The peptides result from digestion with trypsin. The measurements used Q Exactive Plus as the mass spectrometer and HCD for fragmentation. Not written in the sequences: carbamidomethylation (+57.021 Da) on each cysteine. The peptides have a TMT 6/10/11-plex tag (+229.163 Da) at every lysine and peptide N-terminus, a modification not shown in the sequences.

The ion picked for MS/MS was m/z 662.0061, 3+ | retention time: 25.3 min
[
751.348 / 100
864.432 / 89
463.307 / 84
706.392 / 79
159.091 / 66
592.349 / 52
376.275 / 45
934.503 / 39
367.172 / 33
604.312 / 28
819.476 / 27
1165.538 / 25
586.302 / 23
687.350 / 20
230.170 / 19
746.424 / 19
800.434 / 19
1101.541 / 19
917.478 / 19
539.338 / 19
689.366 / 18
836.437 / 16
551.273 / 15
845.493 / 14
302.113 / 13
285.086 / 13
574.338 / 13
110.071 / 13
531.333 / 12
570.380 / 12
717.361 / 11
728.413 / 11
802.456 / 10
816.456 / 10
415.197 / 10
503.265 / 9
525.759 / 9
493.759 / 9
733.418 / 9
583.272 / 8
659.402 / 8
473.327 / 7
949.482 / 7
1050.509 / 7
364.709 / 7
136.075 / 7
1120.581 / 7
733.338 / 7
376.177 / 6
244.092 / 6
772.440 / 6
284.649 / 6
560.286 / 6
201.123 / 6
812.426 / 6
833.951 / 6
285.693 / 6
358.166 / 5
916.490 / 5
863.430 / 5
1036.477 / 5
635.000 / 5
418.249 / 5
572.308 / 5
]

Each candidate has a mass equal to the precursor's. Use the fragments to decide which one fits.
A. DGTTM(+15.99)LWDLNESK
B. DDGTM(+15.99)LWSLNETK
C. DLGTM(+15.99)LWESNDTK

Selected: A, DGTTM(+15.99)LWDLNESK. Counting the matched b and y ions gives 13 for A, 1 for B and 3 for C.

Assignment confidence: confident
Annotated peaks:
- b5, 751.348
- b6, 864.432
- y2, 463.307
- y4, 706.392
- imm W, 159.091
- y3, 592.349
- y1, 376.275
- y6, 934.503
- b4, 604.312
- y5, 819.476
- b8, 1165.538
- b4-H2O, 586.302
- b5-CH4SO, 687.350
- whole tag, 230.170
- b6-CH4SO, 800.434
- b8-CH4SO, 1101.541
- y6-NH3, 917.478
- y4-NH3, 689.366
- a6, 836.437
- internal-WD, 302.113
- y3-H2O, 574.338
- y5-NH3, 802.456
- internal-LWD, 415.197
- b3, 503.265
- b7, 1050.509
- y7, 1120.581
- b5-H2O, 733.338
- internal-NE, 244.092
- y6-H2O, 916.490